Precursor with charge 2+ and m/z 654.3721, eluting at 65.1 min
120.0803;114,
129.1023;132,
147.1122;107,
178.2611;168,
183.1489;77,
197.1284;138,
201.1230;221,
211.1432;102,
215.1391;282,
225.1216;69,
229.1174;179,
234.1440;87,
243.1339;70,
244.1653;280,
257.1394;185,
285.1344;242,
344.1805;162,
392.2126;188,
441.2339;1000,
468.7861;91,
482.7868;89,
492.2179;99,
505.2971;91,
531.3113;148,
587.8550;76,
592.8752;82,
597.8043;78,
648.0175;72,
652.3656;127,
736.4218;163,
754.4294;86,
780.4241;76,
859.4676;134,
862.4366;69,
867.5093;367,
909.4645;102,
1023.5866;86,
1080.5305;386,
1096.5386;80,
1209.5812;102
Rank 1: HFIDKLLPPID
ID confidence: near certain
PTMs: none
Chemical formula: C63H98N14O16
Explained intensity: 47%
Cleavages seen: 6 of 10
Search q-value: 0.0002
Species: Mus musculus
Residues the ladder does not order: H1-F2, I3-L6
Labelled peaks:
m/z 344.18: y3
m/z 441.23: y4
m/z 285.13: b2
m/z 754.43: b6
m/z 867.51: b7
m/z 482.79: b8^2+
m/z 531.31: b9^2+
m/z 587.86: b10^2+
m/z 229.12: y2-H2O
m/z 736.42: b6-H2O
m/z 257.14: a2
m/z 183.15: int LP-CO
m/z 211.14: int LP
m/z 120.08: F immonium

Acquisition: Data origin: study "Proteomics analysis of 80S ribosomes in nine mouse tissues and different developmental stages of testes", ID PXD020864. Sample: Mus musculus. Recorded for this sample: material: liver; time: adult; extract: 80S ribosome (monosome) proteins. The peptides result from digestion with trypsin. MS2 spectra: HCD, acquired on Orbitrap Fusion Lumos.